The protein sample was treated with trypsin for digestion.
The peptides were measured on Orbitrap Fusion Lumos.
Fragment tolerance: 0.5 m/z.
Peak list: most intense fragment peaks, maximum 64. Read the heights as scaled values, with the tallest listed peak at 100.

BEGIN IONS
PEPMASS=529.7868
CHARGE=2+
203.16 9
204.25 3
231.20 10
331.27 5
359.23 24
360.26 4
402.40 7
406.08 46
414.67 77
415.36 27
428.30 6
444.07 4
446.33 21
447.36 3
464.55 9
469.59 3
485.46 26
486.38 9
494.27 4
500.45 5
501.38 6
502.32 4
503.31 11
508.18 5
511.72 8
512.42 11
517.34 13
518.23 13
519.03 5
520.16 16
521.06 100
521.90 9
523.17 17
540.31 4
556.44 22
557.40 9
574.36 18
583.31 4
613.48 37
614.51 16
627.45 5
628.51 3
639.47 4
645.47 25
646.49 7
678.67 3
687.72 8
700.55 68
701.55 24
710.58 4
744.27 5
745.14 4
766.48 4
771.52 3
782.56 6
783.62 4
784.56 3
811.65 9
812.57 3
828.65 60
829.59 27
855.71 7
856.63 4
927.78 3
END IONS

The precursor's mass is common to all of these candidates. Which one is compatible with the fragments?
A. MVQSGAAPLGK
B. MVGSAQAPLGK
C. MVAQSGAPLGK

The peptide is MVQSGAAPLGK (A). Ion types: b and y; matched: 16 for A, 13 for B and 11 for C.

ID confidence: 99%
Annotation: y2 (204.25), y5 (485.46), y6 (556.44), y7 (613.48), y8 (700.55), y9 (828.65), y9^2+ (414.67), y10 (927.78), y10^2+ (464.55), b2 (231.20), b3 (359.23), b4 (446.33), b5 (503.31), b6 (574.36), b7 (645.47), y9-H2O^2+ (406.08), b4-H2O (428.30), b7-H2O (627.45), a2 (203.16), a3 (331.27), p-H2O^2+ (521.06), b3 iso1 (360.26), b4 iso1 (447.36), y5 iso1 (486.38), y7 iso1 (614.51), b7 iso1 (646.49), y8 iso1 (701.55), y9 iso1 (829.59)